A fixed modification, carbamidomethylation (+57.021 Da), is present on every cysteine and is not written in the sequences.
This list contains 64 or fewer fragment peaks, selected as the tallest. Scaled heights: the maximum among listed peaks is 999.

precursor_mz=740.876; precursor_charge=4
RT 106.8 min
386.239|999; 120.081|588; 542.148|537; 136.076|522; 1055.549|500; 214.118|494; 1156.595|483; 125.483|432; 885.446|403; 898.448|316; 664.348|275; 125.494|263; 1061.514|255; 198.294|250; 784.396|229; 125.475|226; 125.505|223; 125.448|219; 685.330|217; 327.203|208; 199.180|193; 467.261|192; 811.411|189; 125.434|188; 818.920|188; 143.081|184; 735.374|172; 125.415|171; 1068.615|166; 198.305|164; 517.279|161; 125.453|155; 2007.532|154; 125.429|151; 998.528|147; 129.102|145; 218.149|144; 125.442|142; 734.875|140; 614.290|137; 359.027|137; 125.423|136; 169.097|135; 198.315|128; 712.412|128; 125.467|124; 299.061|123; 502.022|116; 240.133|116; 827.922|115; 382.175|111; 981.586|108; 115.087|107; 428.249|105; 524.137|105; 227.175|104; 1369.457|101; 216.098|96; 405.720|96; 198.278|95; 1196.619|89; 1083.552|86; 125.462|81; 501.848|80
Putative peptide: TEHKLEITMLSQGVSMLYSFFMPAAK selected as M+1
Match confidence: 90%
Modified residues: none | Chemical formula: C134H211N31O38S3 | Theoretical neutral mass: 2958.4693 Da | Protein match: Ubiquitin-like modifier-activating enzyme 1 (UBA1, P22314) | Protein positions: 981-1006 | Organism: Homo sapiens
Marked peaks:
218.149	y2
386.239	y4
517.279	y5
664.348	y6
811.411	y7
898.448	y8
1061.514	y9
1083.552	b9
1196.619	b10
734.875	b13^2
784.396	b14^2
827.922	b15^2
129.102	y1-18
1156.595	y10-18
818.920	b15-18^2
1055.549	a9
240.133	internal-PAA
382.175	internal-SFF
120.081	F immonium
136.076	Y immonium
735.374	b13^2 isotope

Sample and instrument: Sample organism: Homo sapiens. The sample: material: Burkitt lymphoma cells; extract: whole proteome; method: Q Exactive LC-MS/MS. The digesting enzyme was trypsin. The experiment used HCD for fragmentation.